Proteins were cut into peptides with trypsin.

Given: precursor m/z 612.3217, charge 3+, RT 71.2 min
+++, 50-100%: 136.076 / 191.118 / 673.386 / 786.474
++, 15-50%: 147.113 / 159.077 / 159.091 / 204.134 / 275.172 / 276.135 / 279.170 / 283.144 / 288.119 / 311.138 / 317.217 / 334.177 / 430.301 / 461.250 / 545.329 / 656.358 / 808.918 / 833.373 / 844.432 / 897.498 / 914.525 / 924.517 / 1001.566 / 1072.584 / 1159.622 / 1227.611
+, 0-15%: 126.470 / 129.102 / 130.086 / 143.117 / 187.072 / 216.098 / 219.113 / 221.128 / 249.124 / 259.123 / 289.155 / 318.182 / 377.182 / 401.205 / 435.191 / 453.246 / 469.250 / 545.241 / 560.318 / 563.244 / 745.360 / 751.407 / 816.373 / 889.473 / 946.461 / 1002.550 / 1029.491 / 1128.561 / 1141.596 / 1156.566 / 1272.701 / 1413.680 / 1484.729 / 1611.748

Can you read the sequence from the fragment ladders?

A neutral mass of 1833.943 Da follows from the precursor at m/z 612.3217 with charge 3+.

The y ladder begins at 19.018 (water plus a proton) and is read from the C-terminus:
y1 147.113: +128.095 = K
y3 317.217: +170.104 = tentatively A + V, or G + L/I, order unknown
y4 430.301: +113.084 = L/I
y5 545.329: +115.028 = D
y6 673.386: +128.057 = Q
y7 786.474: +113.088 = L/I
y8 914.525: +128.051 = Q
y9 1001.566: +87.041 = S
y10 1072.584: +71.018 = A
y11 1159.622: +87.038 = S
y12 1272.701: +113.079 = L/I
From the last y ion to the whole peptide (MH+): 562.25 = a stretch that the mass alone does not identify

From a start of one proton (1.007), the b ions read from the N-terminal end:
b? 276.135: +275.128 = tentatively F + Q, or K + M(+15.99), order unknown
b? 377.182: +101.047 = T
b? 563.244: +186.062 = tentatively W, or A + D, or E + G, order unknown

Partial sequence: <gap 275.128>T<gap 186.062>LSASQLQDL<gap 170.104>K. I and L are not distinguished.

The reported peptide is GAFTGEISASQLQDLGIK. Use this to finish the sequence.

The gap of 275.128 is GAF, calculated 275.127.
The gap of 186.062 is GE, calculated 186.064.
The gap of 170.104 is GI, calculated 170.106.
The whole peptide comes to 1833.947 Da, against 1833.943 measured.

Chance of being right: 99%
Peak assignments: 129.102 [y1-18], 130.086 [y1-17], 147.113 [y1], 159.077 [internal-TG], 187.072 [internal-GE], 191.118 [internal-AF-28], 216.098 [internal-SQ], 219.113 [internal-AF], 221.128 [internal-FT-28], 249.124 [internal-FT], 276.135 [b3], 288.119 [internal-TGE], 317.217 [y3], 377.182 [b4], 401.205 [internal-TGEI], 430.301 [y4], 545.241 [b6-18], 545.329 [y5], 563.244 [b6], 656.358 [y6-17], 673.386 [y6], 745.360 [b8-18], 786.474 [y7], 816.373 [b9-18], 889.473 [y17^2], 897.498 [y8-17], 914.525 [y8], 1001.566 [y9], 1072.584 [y10], 1159.622 [y11], 1272.701 [y12]